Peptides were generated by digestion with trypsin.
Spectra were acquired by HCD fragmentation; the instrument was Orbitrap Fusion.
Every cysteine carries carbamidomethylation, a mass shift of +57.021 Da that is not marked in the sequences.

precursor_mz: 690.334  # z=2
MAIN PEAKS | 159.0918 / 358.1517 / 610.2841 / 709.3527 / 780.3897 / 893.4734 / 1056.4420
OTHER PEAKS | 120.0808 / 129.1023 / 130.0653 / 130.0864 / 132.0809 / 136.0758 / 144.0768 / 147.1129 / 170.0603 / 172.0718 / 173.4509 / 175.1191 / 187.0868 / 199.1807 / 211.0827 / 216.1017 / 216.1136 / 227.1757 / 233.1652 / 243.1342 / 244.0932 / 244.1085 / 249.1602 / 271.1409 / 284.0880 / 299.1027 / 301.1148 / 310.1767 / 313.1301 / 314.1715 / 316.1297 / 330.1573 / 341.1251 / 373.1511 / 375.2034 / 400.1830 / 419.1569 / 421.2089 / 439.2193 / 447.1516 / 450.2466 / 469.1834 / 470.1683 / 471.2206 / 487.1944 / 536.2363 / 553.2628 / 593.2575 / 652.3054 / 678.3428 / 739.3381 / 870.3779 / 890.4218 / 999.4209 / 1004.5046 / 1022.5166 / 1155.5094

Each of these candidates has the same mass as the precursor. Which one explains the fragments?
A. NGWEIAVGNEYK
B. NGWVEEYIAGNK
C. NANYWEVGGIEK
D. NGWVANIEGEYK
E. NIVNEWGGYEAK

NGWEIAVGNEYK, labeled A.

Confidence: 99%
Assigned peaks: y1 +K = 147.1129, y2 +Y = 310.1767, y3 +E = 439.2193, y4 +N = 553.2628, y5 +G = 610.2841, y6 +V = 709.3527, y7 +A = 780.3897, y8 +I = 893.4734, y9 +E = 1022.5166, b2 +NG = 172.0718, b3 +W = 358.1517, b4 +E = 487.1944, y1-H2O = 129.1023, y1-NH3 = 130.0864, y3-H2O = 421.2089, y4-NH3 = 536.2363, y5-NH3 = 593.2575, y9-H2O = 1004.5046, b3-NH3 = 341.1251, b4-H2O = 469.1834, b4-NH3 = 470.1683, a2 = 144.0768, a3 = 330.1573, int. GW-CO = 216.1136, int. EI = 243.1342, int. NE = 244.0932, int. GW = 244.1085, int. VGN = 271.1409, int. GNE = 301.1148, int. EIA = 314.1715, int. WE = 316.1297, int. GWE = 373.1511, int. VGNE = 400.1830, Imm-Y = 136.0758, Imm-W = 159.0918